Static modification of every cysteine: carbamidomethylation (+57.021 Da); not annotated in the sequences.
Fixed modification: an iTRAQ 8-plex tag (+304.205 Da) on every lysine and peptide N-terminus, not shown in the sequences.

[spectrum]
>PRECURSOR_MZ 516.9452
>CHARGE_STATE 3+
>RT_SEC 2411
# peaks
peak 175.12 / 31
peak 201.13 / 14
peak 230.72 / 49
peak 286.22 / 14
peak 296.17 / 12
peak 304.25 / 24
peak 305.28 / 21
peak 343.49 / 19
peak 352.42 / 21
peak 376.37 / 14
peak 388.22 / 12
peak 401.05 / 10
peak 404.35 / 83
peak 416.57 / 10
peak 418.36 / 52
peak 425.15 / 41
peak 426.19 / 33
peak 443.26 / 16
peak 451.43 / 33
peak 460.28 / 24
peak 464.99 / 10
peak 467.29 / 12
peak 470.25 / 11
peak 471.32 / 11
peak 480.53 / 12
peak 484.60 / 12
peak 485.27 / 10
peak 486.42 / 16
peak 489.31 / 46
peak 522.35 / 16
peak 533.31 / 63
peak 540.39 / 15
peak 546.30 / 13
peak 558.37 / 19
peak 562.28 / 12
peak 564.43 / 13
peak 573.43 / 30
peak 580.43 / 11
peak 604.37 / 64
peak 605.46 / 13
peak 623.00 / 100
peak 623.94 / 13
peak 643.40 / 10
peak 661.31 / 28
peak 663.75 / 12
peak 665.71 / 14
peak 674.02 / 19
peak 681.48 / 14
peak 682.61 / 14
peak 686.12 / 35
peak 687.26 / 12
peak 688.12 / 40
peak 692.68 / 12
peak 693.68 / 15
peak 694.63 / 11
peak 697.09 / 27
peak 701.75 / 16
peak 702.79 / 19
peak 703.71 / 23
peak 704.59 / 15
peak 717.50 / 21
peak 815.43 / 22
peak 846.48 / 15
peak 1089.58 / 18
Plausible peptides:
* VEALEQDRER	0.99
PTMs: only the fixed ones; Elemental formula: C57[13C]7H109N20[15N]O23; Theoretical neutral mass: 1547.8210 Da; Matched intensity: 38%; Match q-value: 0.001; Observed mass: 1547.814 Da
What each peak is: 175.12 (y1); 230.72 (y3++); 286.22 (y2-H2O); 304.25 (y2); 352.42 (y5++); 376.37 (a1); 404.35 (b1); 443.26 (y3-NH3); 460.28 (y3); 533.31 (b2); 573.43 (y9++); 604.37 (b3); 605.46 (b3 13C); 688.12 (b9++); 717.50 (b4); 815.43 (y6-NH3); 846.48 (b5); 1089.58 (b7)

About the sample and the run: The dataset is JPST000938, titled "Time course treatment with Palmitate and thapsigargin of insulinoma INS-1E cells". The sample was prepared from Rattus rattus. The sample: material: INS-1E insulinoma cells; strain: INS-1E. The proteins were cleaved with trypsin. Which instrument and fragmentation? LTQ Orbitrap Velos and CID. Fragment tolerance: 0.5 m/z.